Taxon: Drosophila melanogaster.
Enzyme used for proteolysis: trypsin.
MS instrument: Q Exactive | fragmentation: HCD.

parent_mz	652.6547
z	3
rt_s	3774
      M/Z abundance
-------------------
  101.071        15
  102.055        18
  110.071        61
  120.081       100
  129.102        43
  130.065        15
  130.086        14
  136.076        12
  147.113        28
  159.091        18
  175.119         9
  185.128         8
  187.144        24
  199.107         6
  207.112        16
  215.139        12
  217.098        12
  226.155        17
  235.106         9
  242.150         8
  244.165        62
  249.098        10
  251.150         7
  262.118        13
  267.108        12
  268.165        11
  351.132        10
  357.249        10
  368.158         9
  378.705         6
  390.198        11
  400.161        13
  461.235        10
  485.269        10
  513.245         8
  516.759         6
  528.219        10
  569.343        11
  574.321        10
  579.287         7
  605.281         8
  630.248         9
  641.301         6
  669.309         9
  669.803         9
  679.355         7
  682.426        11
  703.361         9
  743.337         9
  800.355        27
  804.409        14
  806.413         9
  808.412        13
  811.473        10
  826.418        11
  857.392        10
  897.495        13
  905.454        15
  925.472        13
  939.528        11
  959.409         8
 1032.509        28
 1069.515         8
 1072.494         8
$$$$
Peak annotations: [(147.113, "y1 +K"), (244.165, "y2 +P"), (357.249, "y3 +I"), (378.705, "y6^2 +HFD"), (262.118, "b2 +FN"), (528.219, "b4 +EH"), (641.301, "b5 +L"), (669.309, "b11^2"), (800.355, "b13^2 +FD"), (129.102, "y1-H2O"), (130.086, "y1-NH3"), (226.155, "y2-H2O"), (368.158, "int(TEH)"), (400.161, "int(HFD)"), (513.245, "int(HFDI)"), (102.055, "E immonium"), (110.071, "H immonium"), (120.081, "F immonium")]
Possible sequences:
1. FNEHLDTLTEHFDIPK, confident, 99%
Modified residues: none
Theoretical neutral mass: 1954.9425 Da
Mass error: -0.1 ppm
Intensity explained: 47%
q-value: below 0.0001
Protein match: GEO11163p1 (Dmel\CG15432, Q9VQZ5)
Protein positions: 98-113
Taxon: Drosophila melanogaster
Precursor neutral mass: 1954.942 Da
Stretches of unproven order: F1-N2, E3-H4, D6-E10, F12-D13